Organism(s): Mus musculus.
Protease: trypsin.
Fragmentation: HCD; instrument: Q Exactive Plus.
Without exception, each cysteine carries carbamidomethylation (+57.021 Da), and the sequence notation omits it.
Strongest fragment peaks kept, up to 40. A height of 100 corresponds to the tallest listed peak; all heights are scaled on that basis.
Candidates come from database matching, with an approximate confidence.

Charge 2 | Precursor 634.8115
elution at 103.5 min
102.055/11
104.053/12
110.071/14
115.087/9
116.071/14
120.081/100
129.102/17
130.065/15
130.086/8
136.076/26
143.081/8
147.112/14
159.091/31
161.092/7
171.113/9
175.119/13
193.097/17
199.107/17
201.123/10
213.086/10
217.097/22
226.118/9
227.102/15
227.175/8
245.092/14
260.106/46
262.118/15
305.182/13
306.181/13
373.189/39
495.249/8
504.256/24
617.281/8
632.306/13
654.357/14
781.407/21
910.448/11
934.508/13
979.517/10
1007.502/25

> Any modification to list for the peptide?
No modification to report.

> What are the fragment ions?
120.081 imm(F); 1007.502 y9; 504.256 y9++; 781.407 y7; 129.102 y1-H2O; 262.118 b2; 245.092 b2-NH3; 147.112 y1; 305.182 y3; 910.448 y8; 102.055 imm(E); 130.086 y1-NH3; 495.249 y9-H2O++

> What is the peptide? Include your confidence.
FNPETDFLTGK
Match probability: 0.99
Close rivals: nothing close

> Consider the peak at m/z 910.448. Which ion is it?
Peak m/z 910.448 -> y8: the last 8 residues (ETDFLTGK), charge 1+.

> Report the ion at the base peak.
The peak at m/z 120.081 belongs to imm(F), i.e. the immonium ion of phenylalanine.

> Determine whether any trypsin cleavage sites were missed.
None.